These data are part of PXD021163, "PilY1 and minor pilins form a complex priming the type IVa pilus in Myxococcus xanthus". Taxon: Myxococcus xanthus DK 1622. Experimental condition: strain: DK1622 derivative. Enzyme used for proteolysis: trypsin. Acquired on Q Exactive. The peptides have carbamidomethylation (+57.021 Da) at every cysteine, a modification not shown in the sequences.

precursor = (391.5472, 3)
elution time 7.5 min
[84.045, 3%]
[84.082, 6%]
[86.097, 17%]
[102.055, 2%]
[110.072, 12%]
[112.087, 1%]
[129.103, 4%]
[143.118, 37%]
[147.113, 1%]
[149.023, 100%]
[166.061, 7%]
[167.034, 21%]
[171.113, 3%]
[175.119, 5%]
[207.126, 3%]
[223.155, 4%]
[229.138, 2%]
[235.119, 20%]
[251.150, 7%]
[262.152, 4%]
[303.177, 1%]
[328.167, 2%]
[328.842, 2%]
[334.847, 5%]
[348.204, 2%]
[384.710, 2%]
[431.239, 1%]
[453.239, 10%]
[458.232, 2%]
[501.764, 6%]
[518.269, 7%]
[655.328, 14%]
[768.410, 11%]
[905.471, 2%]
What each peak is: 175.119 [y1 +R], 303.177 [y2 +Q], 431.239 [y3 +Q], 518.269 [y4 +S], 655.328 [y5 +H], 328.167 [y5^2], 768.410 [y6 +L], 384.710 [y6^2], 905.471 [y7 +H], 453.239 [y7^2], 501.764 [y8^2 +P], 334.847 [y8^3], 171.113 [b2 +GI], 143.118 [a2], 207.126 [int. PH-CO], 223.155 [int. HL-CO], 235.119 [int. PH], 251.150 [int. HL], 348.204 [int. IPH], 84.045 [imm. Q-NH3], 86.097 [imm. L/I], 110.072 [imm. H], 112.087 [imm. R-NH3]
Candidates:
1. GIPHLHSQQR | very strong
Elemental formula: C50H81N19O14 | Share of listed intensity explained: 54% | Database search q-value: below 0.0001 | Organism: Myxococcus xanthus | Observed mass: 1171.620 Da